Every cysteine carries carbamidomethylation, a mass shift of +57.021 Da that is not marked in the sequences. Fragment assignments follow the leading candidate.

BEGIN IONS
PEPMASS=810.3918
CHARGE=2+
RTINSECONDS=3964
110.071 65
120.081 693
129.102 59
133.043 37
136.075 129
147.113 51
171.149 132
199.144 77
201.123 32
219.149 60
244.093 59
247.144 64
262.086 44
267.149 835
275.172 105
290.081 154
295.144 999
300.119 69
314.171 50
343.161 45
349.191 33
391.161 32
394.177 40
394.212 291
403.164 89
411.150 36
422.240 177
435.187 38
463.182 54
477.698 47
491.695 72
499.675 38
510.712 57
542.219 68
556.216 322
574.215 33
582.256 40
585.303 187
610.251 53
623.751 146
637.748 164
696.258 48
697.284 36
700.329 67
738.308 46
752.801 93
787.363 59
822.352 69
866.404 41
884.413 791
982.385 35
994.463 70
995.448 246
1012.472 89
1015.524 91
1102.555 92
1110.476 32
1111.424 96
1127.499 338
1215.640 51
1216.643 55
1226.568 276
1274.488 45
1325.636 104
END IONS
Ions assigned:
y1 +K	147.113
y3 +GA	275.172
y4 +F	422.240
y5 +Y	585.303
y6 +D	700.329
y7 +S	787.363
y8 +P	884.413
y9 +Q	1012.472
y10 +D	1127.499
y11 +V	1226.568
y12 +V	1325.636
b2 +FF	295.144
b3 +V	394.212
y1-H2O	129.102
y2-NH3	201.123
y8-H2O	866.404
y9-H2O	994.463
y9-NH3	995.448
y10-NH3	1110.476
a2	267.149
VV-CO internal	171.149
VV internal	199.144
FV-CO internal	219.149
DQ internal	244.093
FV internal	247.144
PSD internal	300.119
VVD internal	314.171
VDQ internal	343.161
PSDY internal	463.182
PSDYF internal	610.251
imm. F	120.081
imm. Y	136.075
Top hit: FFVVDQPSDYFGAK
ID confidence: 0.99
PTMs: none | Precursor error: +1.4 ppm | Explained intensity: 73% | Backbone bonds with an ion: 11 of 13 | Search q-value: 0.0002 | Precursor neutral mass: 1618.769 Da | Cleavage: one end was not made by the enzyme | Order not fixed by the main ion series: G12-A13

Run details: Enzymatic digestion was performed using trypsin. MS/MS on Orbitrap Exploris 480, fragmentation by HCD.